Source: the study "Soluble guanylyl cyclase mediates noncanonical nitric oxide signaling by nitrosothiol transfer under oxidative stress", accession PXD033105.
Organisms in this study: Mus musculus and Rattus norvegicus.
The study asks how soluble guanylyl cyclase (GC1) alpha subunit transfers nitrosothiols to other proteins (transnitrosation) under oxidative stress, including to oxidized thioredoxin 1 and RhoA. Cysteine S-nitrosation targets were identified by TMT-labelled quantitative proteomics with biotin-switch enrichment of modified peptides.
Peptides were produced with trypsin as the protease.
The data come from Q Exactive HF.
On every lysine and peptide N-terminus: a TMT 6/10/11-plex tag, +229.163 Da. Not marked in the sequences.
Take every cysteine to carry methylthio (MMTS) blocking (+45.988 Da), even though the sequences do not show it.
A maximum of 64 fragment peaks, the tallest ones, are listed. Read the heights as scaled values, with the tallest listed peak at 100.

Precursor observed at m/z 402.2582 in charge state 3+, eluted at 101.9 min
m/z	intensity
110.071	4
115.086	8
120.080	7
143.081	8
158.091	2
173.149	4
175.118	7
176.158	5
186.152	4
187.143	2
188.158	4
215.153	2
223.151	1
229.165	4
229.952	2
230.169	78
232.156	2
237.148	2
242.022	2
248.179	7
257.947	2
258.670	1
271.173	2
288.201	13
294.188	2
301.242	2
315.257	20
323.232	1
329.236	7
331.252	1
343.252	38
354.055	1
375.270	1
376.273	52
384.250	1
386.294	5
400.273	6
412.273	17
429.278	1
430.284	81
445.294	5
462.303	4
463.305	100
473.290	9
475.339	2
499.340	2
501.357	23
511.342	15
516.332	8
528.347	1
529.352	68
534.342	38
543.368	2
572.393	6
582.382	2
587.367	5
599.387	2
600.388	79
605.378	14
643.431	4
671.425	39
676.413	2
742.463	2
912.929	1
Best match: ISVAAASK
Reliability: 99%
Theoretical neutral mass: 1203.7593 Da
Precursor error: -5.4 ppm
Matched intensity: 85%
Bonds covered: 7 of 7
Observed mass: 1203.753 Da
Stretches of unproven order: none
What each peak is: 115.086 [int AA-CO] | 143.081 [int AA] | 223.151 [y(2)-H2O^2] | 230.169 [cleaved tag] | 232.156 [y(2)^2] | 258.670 [y(3)-H2O^2] | 294.188 [y(4)-H2O^2] | 315.257 [a(1)] | 343.252 [b(1)] | 376.273 [y(1)] | 412.273 [b(2)-H2O] | 430.284 [b(2)] | 445.294 [y(2)-H2O] | 463.305 [y(2)] | 501.357 [a(3)] | 511.342 [b(3)-H2O] | 516.332 [y(3)-H2O] | 529.352 [b(3)] | 534.342 [y(3)] | 572.393 [a(4)] | 582.382 [b(4)-H2O] | 587.367 [y(4)-H2O] | 600.388 [b(4)] | 605.378 [y(4)] | 643.431 [a(5)] | 671.425 [b(5)] | 676.413 [y(5)] | 742.463 [b(6)]